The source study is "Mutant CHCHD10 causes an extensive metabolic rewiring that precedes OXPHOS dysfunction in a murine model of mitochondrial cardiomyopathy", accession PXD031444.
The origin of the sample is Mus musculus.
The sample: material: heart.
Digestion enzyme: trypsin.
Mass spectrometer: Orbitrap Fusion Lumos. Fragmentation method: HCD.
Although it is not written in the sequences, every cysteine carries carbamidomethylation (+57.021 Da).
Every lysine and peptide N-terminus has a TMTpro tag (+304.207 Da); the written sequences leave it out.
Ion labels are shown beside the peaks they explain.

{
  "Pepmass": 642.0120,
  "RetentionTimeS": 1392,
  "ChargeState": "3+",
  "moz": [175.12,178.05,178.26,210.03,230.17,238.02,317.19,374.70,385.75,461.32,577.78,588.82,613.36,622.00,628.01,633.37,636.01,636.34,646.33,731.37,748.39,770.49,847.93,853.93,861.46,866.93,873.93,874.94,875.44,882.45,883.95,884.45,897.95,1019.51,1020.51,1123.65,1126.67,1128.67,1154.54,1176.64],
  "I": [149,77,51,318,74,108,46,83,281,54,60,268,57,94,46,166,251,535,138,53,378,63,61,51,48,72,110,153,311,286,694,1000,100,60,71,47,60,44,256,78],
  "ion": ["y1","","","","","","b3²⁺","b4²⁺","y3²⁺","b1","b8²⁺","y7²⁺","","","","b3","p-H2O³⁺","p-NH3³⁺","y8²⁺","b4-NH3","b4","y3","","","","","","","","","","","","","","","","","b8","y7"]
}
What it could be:
1. RGDDSFGDKYR (99%)
Modifications: only the fixed ones
Molecular formula: C71[13C]14H132N20[15N]4O26
Calculated monoisotopic mass: 1923.0096 Da
Precursor error: +2.4 ppm
Share of listed intensity explained: 42%
Bond coverage: 5 of 10
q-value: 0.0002
From protein: Eukaryotic translation initiation factor 4B (Eif4b, Q8BGD9)
Protein positions: 215-225
Protein's organism: Mus musculus
Observed mass: 1923.014 Da